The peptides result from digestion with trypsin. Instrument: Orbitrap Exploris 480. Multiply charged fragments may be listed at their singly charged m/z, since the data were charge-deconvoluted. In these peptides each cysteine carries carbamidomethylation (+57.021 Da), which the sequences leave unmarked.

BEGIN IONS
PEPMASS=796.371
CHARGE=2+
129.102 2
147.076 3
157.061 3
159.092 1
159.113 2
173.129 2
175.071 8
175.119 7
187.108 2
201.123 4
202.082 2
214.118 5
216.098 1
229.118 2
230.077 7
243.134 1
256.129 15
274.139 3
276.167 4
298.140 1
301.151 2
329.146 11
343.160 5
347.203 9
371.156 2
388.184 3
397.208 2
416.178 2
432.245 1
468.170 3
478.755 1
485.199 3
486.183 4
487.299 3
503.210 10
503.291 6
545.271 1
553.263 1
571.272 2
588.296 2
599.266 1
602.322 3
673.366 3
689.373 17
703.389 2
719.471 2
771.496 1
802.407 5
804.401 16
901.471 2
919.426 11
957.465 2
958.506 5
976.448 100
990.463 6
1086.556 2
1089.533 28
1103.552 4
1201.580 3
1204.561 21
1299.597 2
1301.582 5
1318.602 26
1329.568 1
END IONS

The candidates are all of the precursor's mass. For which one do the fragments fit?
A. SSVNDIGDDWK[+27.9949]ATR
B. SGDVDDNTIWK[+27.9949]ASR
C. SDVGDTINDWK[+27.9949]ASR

Candidate A. For the b and y ions, the match counts are 16 for A, 1 for B and 1 for C.

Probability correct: 0.90
Interpreted peaks: 147.08 (a2), 157.06 (b2-H2O), 159.09 (immonium W), 159.11 (int SV-CO), 175.07 (b2), 175.12 (y1), 187.11 (int SV), 201.12 (int DI-CO), 202.08 (int ND-CO), 214.12 (int VN), 229.12 (int DI), 230.08 (int ND), 256.13 (b3-H2O), 274.14 (b3), 276.17 (y2), 301.15 (int SVN), 329.15 (int VND), 343.16 (int NDI), 347.20 (y3), 371.16 (b4-NH3), 388.18 (b4), 416.18 (int SVND), 485.20 (b5-H2O), 486.18 (b5-NH3), 503.21 (b5), 503.29 (y4), 545.27 (y9²⁺), 599.27 (b6-NH3), 689.37 (y5), 804.40 (y6), 919.43 (y7), 976.45 (y8), 1089.53 (y9), 1204.56 (y10), 1301.58 (y11-NH3), 1318.60 (y11)